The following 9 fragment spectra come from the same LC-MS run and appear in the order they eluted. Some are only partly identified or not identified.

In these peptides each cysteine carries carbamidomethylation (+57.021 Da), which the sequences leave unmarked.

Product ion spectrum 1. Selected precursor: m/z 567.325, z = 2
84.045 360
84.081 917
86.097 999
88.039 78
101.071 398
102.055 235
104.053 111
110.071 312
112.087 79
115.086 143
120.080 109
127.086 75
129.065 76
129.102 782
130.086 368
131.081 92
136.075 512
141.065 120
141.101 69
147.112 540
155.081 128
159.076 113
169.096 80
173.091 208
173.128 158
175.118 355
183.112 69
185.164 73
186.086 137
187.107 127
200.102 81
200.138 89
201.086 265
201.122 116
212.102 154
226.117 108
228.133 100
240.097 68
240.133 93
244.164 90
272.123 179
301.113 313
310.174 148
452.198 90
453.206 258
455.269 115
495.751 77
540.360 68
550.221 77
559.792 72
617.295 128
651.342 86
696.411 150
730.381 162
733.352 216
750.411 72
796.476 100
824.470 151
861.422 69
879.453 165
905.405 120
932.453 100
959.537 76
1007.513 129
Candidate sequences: {"RGQLIQQYK": "leaning"}
Fragment assignments: {"84.05": "imm Q-NH3", "84.08": "imm K-NH3", "86.10": "imm L/I", "101.07": "imm Q", "112.09": "imm R-NH3", "129.10": "y1-H2O+", "130.09": "y1-NH3+", "136.08": "imm Y", "147.11": "y1+", "310.17": "y2+", "455.27": "b4+", "696.41": "b6+", "796.48": "a7+", "824.47": "b7+"}

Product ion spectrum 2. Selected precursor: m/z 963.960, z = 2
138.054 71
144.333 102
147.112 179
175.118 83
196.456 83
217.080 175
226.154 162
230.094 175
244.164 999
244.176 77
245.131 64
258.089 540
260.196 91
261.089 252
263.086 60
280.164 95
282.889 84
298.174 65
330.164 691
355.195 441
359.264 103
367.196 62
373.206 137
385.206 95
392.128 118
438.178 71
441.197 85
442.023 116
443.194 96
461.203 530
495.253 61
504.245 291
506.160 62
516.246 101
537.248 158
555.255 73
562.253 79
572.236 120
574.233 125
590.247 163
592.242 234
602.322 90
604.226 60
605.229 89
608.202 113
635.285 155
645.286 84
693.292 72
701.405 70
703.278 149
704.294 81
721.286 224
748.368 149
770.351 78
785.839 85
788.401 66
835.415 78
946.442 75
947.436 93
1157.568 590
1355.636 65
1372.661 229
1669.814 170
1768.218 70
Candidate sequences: not identified

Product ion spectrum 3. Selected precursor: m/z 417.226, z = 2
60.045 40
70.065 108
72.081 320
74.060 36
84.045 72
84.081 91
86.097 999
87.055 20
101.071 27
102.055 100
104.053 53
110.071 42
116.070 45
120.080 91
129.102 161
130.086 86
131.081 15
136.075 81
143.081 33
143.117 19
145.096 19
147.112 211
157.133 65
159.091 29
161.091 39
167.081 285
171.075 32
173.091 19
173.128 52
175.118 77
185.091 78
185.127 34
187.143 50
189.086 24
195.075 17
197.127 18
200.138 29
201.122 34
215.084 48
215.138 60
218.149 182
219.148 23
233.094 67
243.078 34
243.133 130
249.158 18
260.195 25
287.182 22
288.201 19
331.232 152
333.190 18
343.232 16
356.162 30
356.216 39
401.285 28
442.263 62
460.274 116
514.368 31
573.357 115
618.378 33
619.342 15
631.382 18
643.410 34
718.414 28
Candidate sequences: {"EMLELAK": "fairly confident"}
Fragment assignments: {"84.05": "imm E-H2O", "84.08": "imm K-NH3", "86.10": "imm L/I", "102.06": "a1+", "104.05": "imm M", "129.10": "y1-H2O+", "130.09": "y1-NH3+", "147.11": "y1+", "157.13": "internal LA-CO", "185.13": "internal LA", "200.14": "y2-H2O+", "201.12": "y2-NH3+", "215.14": "internal LE-CO", "218.15": "y2+", "233.09": "a2+", "243.08": "b2-H2O+", "243.13": "internal LE", "287.18": "y5++", "331.23": "y3+", "356.16": "b3-H2O+", "356.22": "internal LEL", "442.26": "y4-H2O+", "460.27": "y4+", "573.36": "y5+"}

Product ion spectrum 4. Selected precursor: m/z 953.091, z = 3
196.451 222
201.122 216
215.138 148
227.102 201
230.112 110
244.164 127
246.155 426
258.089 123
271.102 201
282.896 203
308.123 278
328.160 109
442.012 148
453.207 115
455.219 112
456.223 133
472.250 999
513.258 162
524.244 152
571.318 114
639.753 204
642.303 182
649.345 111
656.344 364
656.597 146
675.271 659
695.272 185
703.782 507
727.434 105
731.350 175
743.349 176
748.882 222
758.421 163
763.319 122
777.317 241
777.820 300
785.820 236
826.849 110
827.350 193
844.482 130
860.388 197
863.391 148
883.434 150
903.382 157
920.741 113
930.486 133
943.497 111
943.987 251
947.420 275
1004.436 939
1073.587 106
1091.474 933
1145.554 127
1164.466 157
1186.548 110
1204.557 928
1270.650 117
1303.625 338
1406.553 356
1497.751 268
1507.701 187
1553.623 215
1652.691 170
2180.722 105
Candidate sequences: unknown

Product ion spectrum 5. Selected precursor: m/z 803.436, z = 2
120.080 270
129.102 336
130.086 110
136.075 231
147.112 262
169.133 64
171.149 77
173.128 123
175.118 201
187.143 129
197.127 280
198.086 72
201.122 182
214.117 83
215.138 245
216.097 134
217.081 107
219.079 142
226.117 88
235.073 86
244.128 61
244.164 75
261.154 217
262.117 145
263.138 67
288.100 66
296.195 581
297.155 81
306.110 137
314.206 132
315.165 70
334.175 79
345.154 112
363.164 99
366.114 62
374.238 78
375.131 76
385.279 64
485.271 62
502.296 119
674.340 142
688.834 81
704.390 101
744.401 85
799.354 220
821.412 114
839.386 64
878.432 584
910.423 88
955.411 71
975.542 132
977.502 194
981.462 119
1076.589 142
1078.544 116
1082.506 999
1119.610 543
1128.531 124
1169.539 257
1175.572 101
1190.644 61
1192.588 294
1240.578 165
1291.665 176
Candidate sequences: none found
Several fragments fit a peptide of similar m/z: MSM(ox)ASPSVGSMFMAR (2+), giving y1+ 175.12, b2+ 219.08, b3+ 366.11, y7+ 799.35, y10+ 1082.51, y11+ 1169.54, y12+ 1240.58

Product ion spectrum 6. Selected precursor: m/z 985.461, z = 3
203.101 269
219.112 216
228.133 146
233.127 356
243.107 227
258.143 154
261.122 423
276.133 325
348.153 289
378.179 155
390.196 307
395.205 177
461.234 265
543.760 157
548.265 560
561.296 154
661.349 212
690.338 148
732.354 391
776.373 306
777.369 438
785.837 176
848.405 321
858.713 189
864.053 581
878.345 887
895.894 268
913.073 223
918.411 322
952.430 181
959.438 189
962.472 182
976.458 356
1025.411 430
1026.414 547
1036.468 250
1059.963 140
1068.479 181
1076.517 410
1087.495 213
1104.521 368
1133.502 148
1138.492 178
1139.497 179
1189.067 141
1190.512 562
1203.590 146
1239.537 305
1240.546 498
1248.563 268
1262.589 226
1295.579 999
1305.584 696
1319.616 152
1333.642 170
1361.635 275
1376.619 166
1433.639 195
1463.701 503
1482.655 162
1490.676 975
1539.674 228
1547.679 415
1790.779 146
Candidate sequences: unknown

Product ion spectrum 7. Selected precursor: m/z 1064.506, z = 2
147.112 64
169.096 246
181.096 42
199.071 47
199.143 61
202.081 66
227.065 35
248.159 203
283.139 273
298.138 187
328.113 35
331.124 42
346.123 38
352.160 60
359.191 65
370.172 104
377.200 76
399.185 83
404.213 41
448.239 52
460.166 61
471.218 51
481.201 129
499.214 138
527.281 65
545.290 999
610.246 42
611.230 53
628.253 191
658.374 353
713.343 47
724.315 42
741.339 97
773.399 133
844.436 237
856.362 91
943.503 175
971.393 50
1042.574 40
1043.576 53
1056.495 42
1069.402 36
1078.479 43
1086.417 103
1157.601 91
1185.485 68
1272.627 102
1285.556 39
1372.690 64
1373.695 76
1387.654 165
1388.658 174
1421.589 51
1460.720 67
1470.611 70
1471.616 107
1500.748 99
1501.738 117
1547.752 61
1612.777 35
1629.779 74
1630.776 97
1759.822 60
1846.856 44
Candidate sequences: {"PANSEELDDDVVADLPAETK": "fairly confident"}
Fragment assignments: {"147.11": "y1+", "169.10": "b2+", "199.14": "internal VV", "202.08": "internal NS", "248.16": "y2+", "283.14": "b3+", "298.14": "internal PAE", "328.11": "internal SEE-H2O", "331.12": "internal NSE", "346.12": "internal SEE", "352.16": "b4-H2O+", "359.19": "y3-H2O+", "370.17": "b4+", "377.20": "y3+", "399.19": "internal PAET", "448.24": "y4+", "460.17": "internal NSEE", "471.22": "a5+", "481.20": "b5-H2O+", "499.21": "b5+", "527.28": "y5-H2O+", "545.29": "y5+", "610.25": "b6-H2O+", "611.23": "b6-NH3+", "628.25": "b6+", "658.37": "y6+", "713.34": "a7+", "724.32": "b7-NH3+", "741.34": "b7+", "773.40": "y7+", "844.44": "y8+", "856.36": "b8+", "943.50": "y9+", "971.39": "b9+", "1042.57": "y10+", "1069.40": "b10-NH3+", "1086.42": "b10+", "1157.60": "y11+", "1185.49": "b11+", "1272.63": "y12+", "1387.65": "y13+", "1388.66": "y13+ isotope", "1470.61": "b14+", "1471.62": "b14+ isotope", "1500.75": "y14+", "1629.78": "y15+", "1630.78": "y15+ isotope"}

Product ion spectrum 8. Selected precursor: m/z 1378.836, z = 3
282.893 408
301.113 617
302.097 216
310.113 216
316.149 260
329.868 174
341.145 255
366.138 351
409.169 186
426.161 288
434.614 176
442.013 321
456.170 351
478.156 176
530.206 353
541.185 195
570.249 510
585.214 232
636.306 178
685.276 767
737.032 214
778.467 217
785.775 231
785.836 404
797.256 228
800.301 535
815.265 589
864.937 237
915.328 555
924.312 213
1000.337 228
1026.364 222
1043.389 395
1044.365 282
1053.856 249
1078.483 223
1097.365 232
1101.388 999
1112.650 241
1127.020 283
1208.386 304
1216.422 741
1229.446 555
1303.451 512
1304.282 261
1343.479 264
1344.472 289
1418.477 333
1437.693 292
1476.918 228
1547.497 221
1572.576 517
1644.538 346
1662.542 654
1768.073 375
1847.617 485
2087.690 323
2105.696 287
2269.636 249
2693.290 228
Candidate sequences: unknown

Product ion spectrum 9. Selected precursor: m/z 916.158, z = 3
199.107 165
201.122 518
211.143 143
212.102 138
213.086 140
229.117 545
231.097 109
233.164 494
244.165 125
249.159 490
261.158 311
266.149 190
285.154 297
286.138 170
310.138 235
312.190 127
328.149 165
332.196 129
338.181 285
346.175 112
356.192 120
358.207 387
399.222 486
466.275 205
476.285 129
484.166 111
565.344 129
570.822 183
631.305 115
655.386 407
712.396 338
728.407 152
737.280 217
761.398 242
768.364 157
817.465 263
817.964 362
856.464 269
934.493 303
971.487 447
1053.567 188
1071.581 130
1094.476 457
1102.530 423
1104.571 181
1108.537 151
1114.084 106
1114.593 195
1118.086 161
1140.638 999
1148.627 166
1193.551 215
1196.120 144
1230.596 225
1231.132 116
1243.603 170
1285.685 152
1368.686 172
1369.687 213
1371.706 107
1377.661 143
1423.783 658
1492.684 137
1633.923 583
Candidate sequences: none found

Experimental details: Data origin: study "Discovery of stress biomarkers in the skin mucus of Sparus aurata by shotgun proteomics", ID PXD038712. Organism of origin: Sparus aurata. Recorded for this sample: material: skin mucus; treatment: hypoxia. The digesting enzyme was trypsin. MS used: Q Exactive.